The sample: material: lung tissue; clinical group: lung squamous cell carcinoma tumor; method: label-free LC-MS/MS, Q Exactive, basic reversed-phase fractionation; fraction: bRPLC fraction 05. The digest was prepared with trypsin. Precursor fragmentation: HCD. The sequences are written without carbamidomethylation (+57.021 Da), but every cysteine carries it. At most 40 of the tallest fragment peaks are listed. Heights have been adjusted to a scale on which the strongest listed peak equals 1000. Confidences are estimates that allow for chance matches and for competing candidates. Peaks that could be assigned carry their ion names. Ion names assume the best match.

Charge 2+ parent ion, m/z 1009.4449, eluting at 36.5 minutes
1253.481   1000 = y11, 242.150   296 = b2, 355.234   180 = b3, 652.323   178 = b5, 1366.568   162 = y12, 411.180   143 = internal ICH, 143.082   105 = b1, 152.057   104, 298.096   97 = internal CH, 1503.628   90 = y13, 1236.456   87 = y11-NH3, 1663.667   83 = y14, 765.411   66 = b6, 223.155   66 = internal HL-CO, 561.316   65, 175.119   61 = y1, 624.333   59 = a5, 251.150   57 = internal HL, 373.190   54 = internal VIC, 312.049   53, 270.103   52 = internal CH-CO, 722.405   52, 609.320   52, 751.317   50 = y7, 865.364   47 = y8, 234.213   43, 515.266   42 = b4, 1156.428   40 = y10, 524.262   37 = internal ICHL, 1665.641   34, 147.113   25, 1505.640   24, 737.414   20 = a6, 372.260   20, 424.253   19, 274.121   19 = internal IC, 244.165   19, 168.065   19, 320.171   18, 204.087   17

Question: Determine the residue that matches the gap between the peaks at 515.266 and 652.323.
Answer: Here the gap is 137.057, a match for histidine (H) with its residue mass of 137.059.

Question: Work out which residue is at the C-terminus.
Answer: Arginine, written R.

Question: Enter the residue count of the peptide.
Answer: 17 residues in total.

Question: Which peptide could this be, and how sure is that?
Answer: [Carbamyl]-VVICHLPCMNGGQCSSR
Posterior probability: 99%